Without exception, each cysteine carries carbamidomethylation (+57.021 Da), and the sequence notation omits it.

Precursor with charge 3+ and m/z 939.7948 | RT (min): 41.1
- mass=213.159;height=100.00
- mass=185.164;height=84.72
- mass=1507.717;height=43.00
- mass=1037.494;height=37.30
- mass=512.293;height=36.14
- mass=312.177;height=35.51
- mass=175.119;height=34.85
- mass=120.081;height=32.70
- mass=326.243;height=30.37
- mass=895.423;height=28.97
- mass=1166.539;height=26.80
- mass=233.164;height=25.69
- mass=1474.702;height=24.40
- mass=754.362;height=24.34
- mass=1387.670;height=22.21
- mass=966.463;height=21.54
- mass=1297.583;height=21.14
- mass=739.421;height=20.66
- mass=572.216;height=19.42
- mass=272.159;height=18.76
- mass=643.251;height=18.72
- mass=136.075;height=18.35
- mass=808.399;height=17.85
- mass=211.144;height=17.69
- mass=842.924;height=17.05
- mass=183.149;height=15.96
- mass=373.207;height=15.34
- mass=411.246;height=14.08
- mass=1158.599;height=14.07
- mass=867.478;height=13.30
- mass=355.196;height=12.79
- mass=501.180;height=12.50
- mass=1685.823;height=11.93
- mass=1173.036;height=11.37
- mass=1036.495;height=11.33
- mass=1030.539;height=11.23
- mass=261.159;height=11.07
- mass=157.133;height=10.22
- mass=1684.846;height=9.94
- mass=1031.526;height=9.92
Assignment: LVLFGTDGTDNPLSGGDQYQNITVHR
Confidence in the match: firm, 99%
Matched intensity: 65%
Bonds covered: 15 of 25
From protein: X-ray repair cross-complementing protein 5 (XRCC5, P13010)
Organism: Homo sapiens
Order taken from the database: L1-V2, G5-D7, G8-N11, P12-L13, G15-D17, N21-I22
Ion assignments: 175.119 -> y1, 312.177 -> y2, 411.246 -> y3, 512.293 -> y4, 739.421 -> y6, 867.478 -> y7, 1030.539 -> y8, 1158.599 -> y9, 1387.670 -> y12, 1474.702 -> y13, 1684.846 -> y15, 842.924 -> y15²⁺, 1036.495 -> y19²⁺, 1173.036 -> y22²⁺, 213.159 -> b2, 326.243 -> b3, 185.164 -> a2, 183.149 -> PL-CO internal, 211.144 -> PL internal, 233.164 -> LF-CO internal, 261.159 -> LF internal, 355.196 -> PLSG internal, 120.081 -> Imm-F, 136.075 -> Imm-Y

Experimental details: Sample origin: Homo sapiens. Recorded for this sample: run type: fraction series; strain: MHCC97H; material: cells; health: hepatocellular carcinoma; method: Q Exactive, data-dependent LC-MS/MS. Fragmented using HCD.